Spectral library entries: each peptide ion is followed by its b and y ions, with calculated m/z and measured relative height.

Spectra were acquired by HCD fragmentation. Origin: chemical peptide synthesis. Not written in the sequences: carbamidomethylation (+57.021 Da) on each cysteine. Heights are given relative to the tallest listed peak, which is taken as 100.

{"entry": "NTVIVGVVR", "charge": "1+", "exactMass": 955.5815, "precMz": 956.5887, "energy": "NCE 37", "mzs": [175.119, 216.098, 274.187, 315.166, 428.250, 430.277, 527.319, 529.346, 584.340, 642.430, 741.498], "intensities": [54, 53, 10, 100, 40, 12, 5, 10, 10, 5, 6], "label": ["y(1)", "b(2)", "y(2)", "b(3)", "b(4)", "y(4)", "b(5)", "y(5)", "b(6)", "y(6)", "y(7)"]}

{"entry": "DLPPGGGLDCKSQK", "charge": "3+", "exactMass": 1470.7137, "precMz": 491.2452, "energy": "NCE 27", "mzs": [147.113, 229.118, 275.171, 325.668, 326.171, 362.203, 383.182, 423.224, 468.234, 480.245, 496.745, 525.256, 537.267, 573.782, 594.288, 599.282, 622.309, 650.329, 678.851, 765.356, 822.399, 992.483, 1049.504], "intensities": [6, 1, 1, 9, 18, 3, 3, 1, 3, 2, 2, 8, 2, 100, 5, 1, 3, 9, 2, 7, 3, 1, 2], "label": ["y(1)", "b(2)", "y(2)", "y(5) 2+", "b(3)", "y(3)", "y(6) 2+", "b(4)", "y(8) 2+", "b(5)", "y(9) 2+", "y(10) 2+", "b(6)", "y(11) 2+", "b(7)", "b(12) 2+", "y(12) 2+", "y(5)", "y(13) 2+", "y(6)", "b(9)", "y(9)", "y(10)"]}

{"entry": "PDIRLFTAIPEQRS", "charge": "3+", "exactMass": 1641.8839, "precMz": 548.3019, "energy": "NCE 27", "mzs": [106.050, 213.087, 262.151, 298.182, 308.656, 326.171, 365.198, 371.716, 390.210, 422.240, 451.241, 457.758, 482.272, 514.300, 519.252, 562.827, 595.356, 616.305, 715.909, 729.389, 742.425, 773.423, 800.426, 843.472, 901.474, 914.509, 1027.594], "intensities": [1, 1, 1, 1, 55, 1, 4, 3, 7, 7, 1, 27, 1, 4, 5, 1, 1, 100, 2, 3, 2, 2, 2, 3, 1, 39, 13], "label": ["y(1)", "b(2)", "y(2)", "b(5) 2+", "y(5) 2+", "b(3)", "y(6) 2+", "b(6) 2+", "y(3)", "b(7) 2+", "y(8) 2+", "b(8) 2+", "b(4)", "b(9) 2+", "y(4)", "b(10) 2+", "b(5)", "y(5)", "y(12) 2+", "y(6)", "b(6)", "y(13) 2+", "y(7)", "b(7)", "y(8)", "b(8)", "b(9)"]}

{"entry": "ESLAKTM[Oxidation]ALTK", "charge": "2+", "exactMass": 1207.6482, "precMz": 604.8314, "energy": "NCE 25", "mzs": [147.113, 217.082, 248.160, 330.166, 361.245, 401.203, 404.733, 432.282, 440.252, 496.794, 529.298, 531.779, 540.310, 579.317, 680.365, 808.460, 848.418, 879.497, 961.502, 992.581, 1062.550], "intensities": [42, 22, 65, 37, 4, 30, 14, 6, 33, 78, 13, 16, 86, 12, 100, 79, 16, 86, 28, 15, 24], "label": ["y(1)", "b(2)", "y(2)", "b(3)", "y(3)", "b(4)", "y(7) 2+", "y(4)", "y(8) 2+", "y(9) 2+", "b(5)", "b(10) 2+", "y(10) 2+", "y(5)", "y(6)", "y(7)", "b(8)", "y(8)", "b(9)", "y(9)", "b(10)"]}

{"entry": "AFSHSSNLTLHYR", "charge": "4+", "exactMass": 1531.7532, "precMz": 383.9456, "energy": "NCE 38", "mzs": [175.119, 219.113, 238.124, 294.666, 309.138, 335.182, 338.182, 345.190, 401.732, 409.879, 443.204, 458.754, 475.241, 502.270, 530.236, 545.786, 588.325, 689.373, 802.457, 916.500, 1003.532, 1090.564], "intensities": [62, 2, 44, 7, 1, 1, 72, 3, 2, 2, 1, 1, 100, 1, 1, 1, 77, 57, 10, 5, 4, 5], "label": ["y(1)", "b(2)", "y(3) 2+", "y(4) 2+", "b(6) 2+", "y(8) 3+", "y(2)", "y(5) 2+", "y(6) 2+", "y(10) 3+", "b(4)", "y(7) 2+", "y(3)", "y(8) 2+", "b(5)", "y(9) 2+", "y(4)", "y(5)", "y(6)", "y(7)", "y(8)", "y(9)"]}

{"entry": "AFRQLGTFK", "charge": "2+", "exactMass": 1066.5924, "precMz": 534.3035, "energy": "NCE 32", "mzs": [147.113, 219.113, 252.140, 294.181, 308.682, 337.193, 375.214, 387.716, 395.229, 425.251, 452.250, 498.785, 503.272, 565.334, 616.357, 673.378, 693.393, 774.426, 849.494, 921.494], "intensities": [100, 5, 2, 63, 2, 2, 20, 6, 11, 10, 23, 11, 16, 6, 22, 34, 6, 82, 15, 59], "label": ["y(1)", "b(2)", "b(4) 2+", "y(2)", "b(5) 2+", "b(6) 2+", "b(3)", "b(7) 2+", "y(3)", "y(7) 2+", "y(4)", "y(8) 2+", "b(4)", "y(5)", "b(5)", "b(6)", "y(6)", "b(7)", "y(7)", "b(8)"]}

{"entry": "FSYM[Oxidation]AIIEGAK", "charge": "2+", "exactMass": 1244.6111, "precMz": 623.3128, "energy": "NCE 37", "mzs": [147.113, 218.150, 235.108, 275.171, 351.213, 404.214, 424.731, 506.263, 517.298, 545.206, 616.244, 630.382, 701.419, 729.328, 848.455, 1011.518, 1098.550], "intensities": [45, 17, 33, 100, 1, 80, 4, 4, 91, 3, 2, 44, 95, 1, 27, 6, 5], "label": ["y(1)", "y(2)", "b(2)", "y(3)", "y(7) 2+", "y(4)", "y(8) 2+", "y(9) 2+", "y(5)", "b(4)", "b(5)", "y(6)", "y(7)", "b(6)", "y(8)", "y(9)", "y(10)"]}

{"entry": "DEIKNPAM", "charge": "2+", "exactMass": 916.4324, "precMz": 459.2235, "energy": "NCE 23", "mzs": [150.058, 221.095, 245.077, 318.148, 337.189, 349.179, 358.161, 384.698, 432.191, 486.256, 560.286, 600.299, 673.370, 697.352, 768.389], "intensities": [54, 4, 54, 11, 3, 58, 8, 26, 7, 12, 36, 100, 57, 3, 50], "label": ["y(1)", "y(2)", "b(2)", "y(3)", "y(6) 2+", "b(6) 2+", "b(3)", "b(7) 2+", "y(4)", "b(4)", "y(5)", "b(5)", "y(6)", "b(6)", "b(7)"]}

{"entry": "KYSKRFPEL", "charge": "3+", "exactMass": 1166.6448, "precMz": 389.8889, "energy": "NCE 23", "mzs": [132.102, 261.145, 292.166, 331.187, 332.200, 358.197, 379.198, 395.235, 405.735, 438.751, 454.261, 518.782, 520.282, 661.367, 789.462, 810.462, 876.494], "intensities": [42, 1, 2, 17, 1, 5, 6, 1, 3, 16, 3, 81, 100, 2, 1, 1, 1], "label": ["y(1)", "y(2)", "b(2)", "y(5) 2+", "b(5) 2+", "y(3)", "b(3)", "y(6) 2+", "b(6) 2+", "y(7) 2+", "b(7) 2+", "b(8) 2+", "y(8) 2+", "y(5)", "y(6)", "b(6)", "y(7)"]}

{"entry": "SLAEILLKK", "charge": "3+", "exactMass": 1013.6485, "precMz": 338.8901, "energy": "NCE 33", "mzs": [147.113, 201.123, 272.160, 275.208, 388.292, 401.203, 501.376, 614.460, 743.503, 814.540], "intensities": [50, 40, 10, 100, 66, 4, 82, 61, 17, 8], "label": ["y(1)", "b(2)", "b(3)", "y(2)", "y(3)", "b(4)", "y(4)", "y(5)", "y(6)", "y(7)"]}